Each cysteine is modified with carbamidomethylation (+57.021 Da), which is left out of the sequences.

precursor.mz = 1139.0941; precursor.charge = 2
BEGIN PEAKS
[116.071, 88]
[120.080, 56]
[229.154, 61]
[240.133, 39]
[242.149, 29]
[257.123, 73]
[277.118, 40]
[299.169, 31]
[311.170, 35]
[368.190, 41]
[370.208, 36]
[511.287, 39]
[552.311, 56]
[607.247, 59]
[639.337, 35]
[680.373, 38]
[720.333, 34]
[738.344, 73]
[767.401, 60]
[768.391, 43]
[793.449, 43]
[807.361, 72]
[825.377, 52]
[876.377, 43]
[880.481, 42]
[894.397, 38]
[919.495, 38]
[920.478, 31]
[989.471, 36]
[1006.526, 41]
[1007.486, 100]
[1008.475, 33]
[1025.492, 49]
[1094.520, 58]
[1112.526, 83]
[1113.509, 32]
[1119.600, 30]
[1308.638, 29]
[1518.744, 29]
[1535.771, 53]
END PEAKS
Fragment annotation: 116.071 [y(1) +P] | 229.154 [y(2) +L] | 277.118 [b(2) +EF] | 738.344 [b(7)] | 825.377 [b(8) +S] | 1025.492 [b(10) +SI] | 1112.526 [b(11) +S] | 1308.638 [b(13) +PV] | 1535.771 [b(15) +NI] | 607.247 [b(6)-H2O] | 720.333 [b(7)-H2O] | 807.361 [b(8)-H2O] | 894.397 [b(9)-H2O] | 1007.486 [b(10)-H2O] | 1094.520 [b(11)-H2O] | 1518.744 [b(15)-NH3] | 242.149 [int. IQ] | 257.123 [int. QQ] | 299.169 [int. QLG] | 311.170 [int. PVN] | 370.208 [int. IQQ] | 552.311 [int. PVNIQ] | 680.373 [int. PVNIQQ] | 120.080 [imm F]
Assignment: EFFSGGLSSISPVNIQQLGSLP
Certainty: highly likely
Modified residues: none
Calculated monoisotopic mass: 2276.1689 Da
Precursor error: +2.1 ppm
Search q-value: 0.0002
Residues the ladder does not order: E1-F2, F3-L7, S9-I10, P12-V13, N14-I15, Q16-S20

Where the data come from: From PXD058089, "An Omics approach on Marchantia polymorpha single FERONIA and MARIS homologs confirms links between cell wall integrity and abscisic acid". The specimen is from Marchantia polymorpha. Sample details: run type: fraction series; material: thallus with rhizoids; pooled conditions: Tak-1, Tak-2, Mpfer-1, Mpmri-1; extract: strong cation exchange fractionation; fraction: SCX fraction 6. Digestion was done with trypsin. Acquisition details: instrument Q Exactive Plus, fragmentation HCD.